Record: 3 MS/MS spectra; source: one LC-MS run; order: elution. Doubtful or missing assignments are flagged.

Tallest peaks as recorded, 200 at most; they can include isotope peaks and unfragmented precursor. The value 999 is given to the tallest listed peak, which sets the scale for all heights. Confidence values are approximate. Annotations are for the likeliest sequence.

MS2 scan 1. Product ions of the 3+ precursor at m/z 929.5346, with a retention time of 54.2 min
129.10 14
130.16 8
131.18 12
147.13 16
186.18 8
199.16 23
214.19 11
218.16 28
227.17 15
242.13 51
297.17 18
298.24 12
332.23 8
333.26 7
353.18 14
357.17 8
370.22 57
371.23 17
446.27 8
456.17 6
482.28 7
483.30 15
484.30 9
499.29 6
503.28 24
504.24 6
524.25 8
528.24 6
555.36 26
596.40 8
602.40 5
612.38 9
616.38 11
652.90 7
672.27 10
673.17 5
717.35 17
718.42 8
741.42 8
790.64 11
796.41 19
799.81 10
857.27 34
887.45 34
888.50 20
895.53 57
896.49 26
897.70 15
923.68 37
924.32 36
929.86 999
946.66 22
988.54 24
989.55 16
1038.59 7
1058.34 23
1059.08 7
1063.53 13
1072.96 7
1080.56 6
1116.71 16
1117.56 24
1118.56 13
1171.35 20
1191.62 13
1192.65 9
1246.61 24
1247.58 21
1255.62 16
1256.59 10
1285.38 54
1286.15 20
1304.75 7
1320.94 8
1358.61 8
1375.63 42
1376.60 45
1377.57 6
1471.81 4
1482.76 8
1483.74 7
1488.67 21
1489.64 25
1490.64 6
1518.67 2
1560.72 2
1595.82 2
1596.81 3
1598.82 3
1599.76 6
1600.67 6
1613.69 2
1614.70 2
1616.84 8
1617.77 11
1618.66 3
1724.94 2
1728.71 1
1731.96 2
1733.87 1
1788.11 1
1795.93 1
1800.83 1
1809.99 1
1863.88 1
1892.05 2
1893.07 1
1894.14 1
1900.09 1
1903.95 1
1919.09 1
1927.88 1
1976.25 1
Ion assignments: 147.13 y1 +K, 218.16 y2 +A, 446.27 y4 +LD, 672.27 y6 +PE, 528.24 y9++ +VRK, 1255.62 y11 +AE, 1482.76 y13 +NI, 1595.82 y14 +I, 1892.05 y17 +PAQ, 946.66 y17++, 1116.71 y21++, 555.36 b5, 370.22 b7++ +IA, 796.41 b8 +G, 895.53 b9 +V, 1063.53 b11 +PA, 1191.62 b12 +Q, 596.40 b12++, 1304.75 b13 +I, 652.90 b13++, 1731.96 b17, 1058.34 b20++ +VRK, 1171.35 b22++ +PE, 1285.38 b24++ +LD, 857.27 b24+++, 1320.94 b25++ +A, 129.10 y1-H2O, 1038.59 y9-NH3, 242.13 a2, 923.68 precursor-H2O+++, 673.17 y6 M+1, 896.49 b9 M+1, 1192.65 b12 M+1, 1256.59 y11 M+1, 1483.74 y13 M+1, 1893.07 y17 M+1
Potential peptides:
  K(ac)VVADIAGVPAQINIAEVRKPELDAK [25%]
Precursor neutral mass: 2785.582 Da

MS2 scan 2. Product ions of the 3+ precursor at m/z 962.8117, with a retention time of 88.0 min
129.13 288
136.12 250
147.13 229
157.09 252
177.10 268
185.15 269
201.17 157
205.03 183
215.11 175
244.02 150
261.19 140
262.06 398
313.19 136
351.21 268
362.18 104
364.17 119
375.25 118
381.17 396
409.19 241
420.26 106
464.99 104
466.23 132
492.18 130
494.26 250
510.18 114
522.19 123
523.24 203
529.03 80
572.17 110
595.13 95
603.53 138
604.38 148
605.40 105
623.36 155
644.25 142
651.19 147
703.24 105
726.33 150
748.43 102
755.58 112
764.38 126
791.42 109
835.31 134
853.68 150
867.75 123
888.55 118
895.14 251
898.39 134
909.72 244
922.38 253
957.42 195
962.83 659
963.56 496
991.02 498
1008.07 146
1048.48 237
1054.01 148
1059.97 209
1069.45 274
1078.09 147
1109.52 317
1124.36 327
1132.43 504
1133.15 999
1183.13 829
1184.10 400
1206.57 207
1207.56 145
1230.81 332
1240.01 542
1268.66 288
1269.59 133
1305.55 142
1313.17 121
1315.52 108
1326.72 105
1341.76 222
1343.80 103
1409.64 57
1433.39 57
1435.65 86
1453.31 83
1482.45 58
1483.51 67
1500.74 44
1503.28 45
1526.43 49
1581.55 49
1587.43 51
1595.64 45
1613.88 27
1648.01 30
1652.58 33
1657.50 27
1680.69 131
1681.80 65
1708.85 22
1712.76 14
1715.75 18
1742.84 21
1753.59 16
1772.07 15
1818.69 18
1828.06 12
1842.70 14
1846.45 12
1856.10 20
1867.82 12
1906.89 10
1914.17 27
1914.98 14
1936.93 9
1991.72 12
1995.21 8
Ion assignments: 147.13 y1 +K, 351.21 y3 +GF, 603.53 y11++, 726.33 y13++ +FV, 991.02 y18++, 1048.48 y19++ +D, 1132.43 y21++ +PA, 755.58 y21+++, 1240.01 y23++ +IT, 1313.17 y24++ +F, 1341.76 y25++ +G, 895.14 y25+++, 205.03 b2 +GF, 262.06 b3 +G, 409.19 b4 +F, 623.36 b6 +IT, 791.42 b8 +PA, 1435.65 b14, 1268.66 b24++, 129.13 y1-H2O, 1230.81 y23-H2O++, 244.02 b3-H2O, 177.10 a2, 381.17 a4, 494.26 a5, 522.19 y5 or b5, 1183.13 y22++ or b22++
Potential peptides:
  GFGFITPADGSK(carb)DVFVHFSAIQGNGFK [65%]
Precursor neutral mass: 2885.413 Da

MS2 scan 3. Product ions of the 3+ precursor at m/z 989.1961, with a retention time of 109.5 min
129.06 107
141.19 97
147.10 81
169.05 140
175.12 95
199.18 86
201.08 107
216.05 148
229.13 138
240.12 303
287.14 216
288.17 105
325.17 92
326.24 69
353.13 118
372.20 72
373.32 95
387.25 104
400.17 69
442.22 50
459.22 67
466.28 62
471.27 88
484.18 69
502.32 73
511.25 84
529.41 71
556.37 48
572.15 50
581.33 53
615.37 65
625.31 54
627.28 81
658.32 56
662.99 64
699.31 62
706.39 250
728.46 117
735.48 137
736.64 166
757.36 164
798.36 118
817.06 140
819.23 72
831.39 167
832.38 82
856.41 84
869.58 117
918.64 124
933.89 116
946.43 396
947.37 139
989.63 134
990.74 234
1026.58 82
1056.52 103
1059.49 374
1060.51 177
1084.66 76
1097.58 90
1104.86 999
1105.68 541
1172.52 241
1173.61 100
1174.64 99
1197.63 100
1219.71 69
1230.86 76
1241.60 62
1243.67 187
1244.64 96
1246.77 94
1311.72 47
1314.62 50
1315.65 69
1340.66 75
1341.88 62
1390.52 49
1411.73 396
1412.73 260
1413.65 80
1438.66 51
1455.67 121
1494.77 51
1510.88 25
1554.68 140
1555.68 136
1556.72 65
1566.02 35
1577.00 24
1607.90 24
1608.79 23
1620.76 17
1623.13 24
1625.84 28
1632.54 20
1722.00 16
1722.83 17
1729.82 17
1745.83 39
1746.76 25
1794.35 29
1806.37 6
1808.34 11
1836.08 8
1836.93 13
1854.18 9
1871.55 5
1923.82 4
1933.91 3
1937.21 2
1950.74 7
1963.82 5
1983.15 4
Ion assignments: 175.12 y1 +R, 288.17 y2 +L, 387.25 y3 +V, 502.32 y4 +D, 615.37 y5 +I, 831.39 y7 +SE, 946.43 y8 +D, 1059.49 y9 +I, 1172.52 y10 +L, 1243.67 y11 +A, 1314.62 y12 +A, 1411.73 y13 +P, 706.39 y13++, 1510.88 y14 +V, 1625.84 y15 +D, 1084.66 y20++, 856.41 y24+++, 216.05 b2 +SQ, 287.14 b3 +A, 400.17 b4 +I, 529.41 b5 +E, 699.31 b7 +GL, 798.36 b8 +V, 1340.66 b13, 1455.67 b14 +D, 728.46 b14++, 1554.68 b15 +V, 1722.83 b17 +PA, 484.18 y4-H2O, 1607.90 y15-H2O, 918.64 y17-H2O++, 511.25 b5-H2O, 1438.66 b14-NH3, 372.20 a4, 832.38 y7 M+1, 947.37 y8 M+1, 1060.51 y9 M+1, 1173.61 y10 M+1, 1244.64 y11 M+1, 1412.73 y13 M+1, 1555.68 b15 M+1
Potential peptides:
  SQAIEGLVKAN(deam)DIDVPAALIDSEIDVLR [85%]
PTMs: deamidation on N11 | Theoretical neutral mass: 2964.5655 Da | Mass error: +0.3 ppm | Backbone bonds with an ion: 20 of 27 | Precursor neutral mass: 2964.566 Da

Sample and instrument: Peptides were produced with trypsin as the protease. Measured on Orbitrap Fusion (HCD). Fragments were measured at unit resolution, so match them within 0.5 m/z.